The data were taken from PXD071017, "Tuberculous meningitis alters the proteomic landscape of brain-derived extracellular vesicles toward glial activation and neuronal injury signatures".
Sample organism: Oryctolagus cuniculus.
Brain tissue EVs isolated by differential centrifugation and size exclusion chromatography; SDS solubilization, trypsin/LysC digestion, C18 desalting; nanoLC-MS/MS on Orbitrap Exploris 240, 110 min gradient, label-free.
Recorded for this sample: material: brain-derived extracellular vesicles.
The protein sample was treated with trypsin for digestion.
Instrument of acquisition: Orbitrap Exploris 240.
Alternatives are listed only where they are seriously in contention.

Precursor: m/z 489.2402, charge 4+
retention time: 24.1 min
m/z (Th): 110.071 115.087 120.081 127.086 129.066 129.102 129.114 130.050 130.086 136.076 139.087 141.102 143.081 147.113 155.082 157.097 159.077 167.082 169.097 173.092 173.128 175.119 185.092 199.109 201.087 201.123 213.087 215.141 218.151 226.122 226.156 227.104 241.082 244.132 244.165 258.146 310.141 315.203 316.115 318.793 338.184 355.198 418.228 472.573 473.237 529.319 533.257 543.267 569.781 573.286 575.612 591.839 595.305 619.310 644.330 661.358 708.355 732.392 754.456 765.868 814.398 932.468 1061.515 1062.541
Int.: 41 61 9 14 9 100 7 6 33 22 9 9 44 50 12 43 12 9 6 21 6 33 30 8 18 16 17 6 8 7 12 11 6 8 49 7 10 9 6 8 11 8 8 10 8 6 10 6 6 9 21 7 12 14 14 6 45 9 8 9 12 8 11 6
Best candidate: AASPPDPEKEEAAKDEAAK
Est. probability: 99%
Runners-up: none in contention
Mods: none; Formula: C82H132N22O33; Calculated monoisotopic mass: 1952.9327 Da; Explained intensity: 49%; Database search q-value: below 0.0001; Protein: Cell cycle and apoptosis regulator 2 (CCAR2, G1T501); Protein positions: 678-696; Organism: Oryctolagus cuniculus; Stretches of unproven order: P7-E8, E11-A12, E16-A17
Ions assigned:
147.113,y1 +K
218.151,y2 +A
418.228,y4 +EA
533.257,y5 +D
661.358,y6 +K
732.392,y7 +A
932.468,y9 +EA
1061.515,y10 +E
595.305,y11++ +K
708.355,y13++ +PE
472.573,y13+++
765.868,y14++ +D
814.398,y15++ +P
543.267,y15+++
575.612,y16+++ +P
143.081,b2 +AA
129.102,y1-H2O
130.086,y1-NH3
201.123,y2-NH3
644.330,y6-NH3
115.087,a2
310.141,int(PPD)
316.115,int(DEA)
355.198,int(PEK)